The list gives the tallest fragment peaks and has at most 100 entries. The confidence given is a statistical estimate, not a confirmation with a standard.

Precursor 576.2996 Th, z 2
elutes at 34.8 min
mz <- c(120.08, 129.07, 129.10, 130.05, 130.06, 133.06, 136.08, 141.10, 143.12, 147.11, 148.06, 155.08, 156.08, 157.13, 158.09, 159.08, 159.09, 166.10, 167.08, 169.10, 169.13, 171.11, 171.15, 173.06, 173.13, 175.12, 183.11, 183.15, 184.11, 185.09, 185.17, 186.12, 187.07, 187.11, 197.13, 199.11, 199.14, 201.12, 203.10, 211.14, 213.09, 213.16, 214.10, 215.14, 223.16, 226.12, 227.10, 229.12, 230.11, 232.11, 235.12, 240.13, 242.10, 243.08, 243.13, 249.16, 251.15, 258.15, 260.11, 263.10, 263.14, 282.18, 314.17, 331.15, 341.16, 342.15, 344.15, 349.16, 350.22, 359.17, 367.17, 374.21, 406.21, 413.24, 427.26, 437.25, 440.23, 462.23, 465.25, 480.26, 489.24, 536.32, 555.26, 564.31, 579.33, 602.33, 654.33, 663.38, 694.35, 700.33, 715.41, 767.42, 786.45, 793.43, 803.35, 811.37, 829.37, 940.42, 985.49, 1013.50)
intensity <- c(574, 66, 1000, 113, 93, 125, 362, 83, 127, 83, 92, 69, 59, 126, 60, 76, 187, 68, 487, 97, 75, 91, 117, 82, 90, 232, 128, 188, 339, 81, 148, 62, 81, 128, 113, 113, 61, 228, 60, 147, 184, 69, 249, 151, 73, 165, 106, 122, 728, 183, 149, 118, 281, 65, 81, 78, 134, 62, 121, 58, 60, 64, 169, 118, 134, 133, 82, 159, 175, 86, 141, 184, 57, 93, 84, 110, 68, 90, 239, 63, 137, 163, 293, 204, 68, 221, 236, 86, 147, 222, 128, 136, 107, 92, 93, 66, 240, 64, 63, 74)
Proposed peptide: QMVVDVLHPN, probability 0.99
PTMs: none | Molecular formula: C50H82N14O15S | Calculated monoisotopic mass: 1150.5805 Da | Matched intensity: 28% | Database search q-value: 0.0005
Fragment ions: y(1) at 133.06 | y(2)-NH3 at 213.09 | y(2) at 230.11 | a(2) at 232.11 | b(2)-H2O at 242.10 | b(2)-NH3 at 243.08 | b(2) at 260.11 | internal VVD at 314.17 | b(3)-H2O at 341.16 | b(3)-NH3 at 342.15 | y(3)-H2O at 349.16 | internal VLH at 350.22 | b(3) at 359.17 | y(3) at 367.17 | internal VVDV at 413.24 | internal VDVL at 427.26 | b(4)-H2O at 440.23 | internal DVLH at 465.25 | y(4) at 480.26 | b(5)-H2O at 555.26 | y(5) at 579.33 | b(6)-H2O at 654.33 | y(6) at 694.35 | b(7)-H2O at 767.42 | y(7) at 793.43

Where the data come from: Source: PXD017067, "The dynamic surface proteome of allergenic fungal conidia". Live conidia washed in ammonium bicarbonate, shaved with trypsin for 5 min, filtered and dried; secreted proteins purified by C4 SPE and digested. Nano-RSLC C18 reversed-phase, Q Exactive Plus/HF, positive mode, Top10 DDA with HCD. Experimental condition: organism: Alternaria alternata; material: resting conidia. Cleaved with trypsin.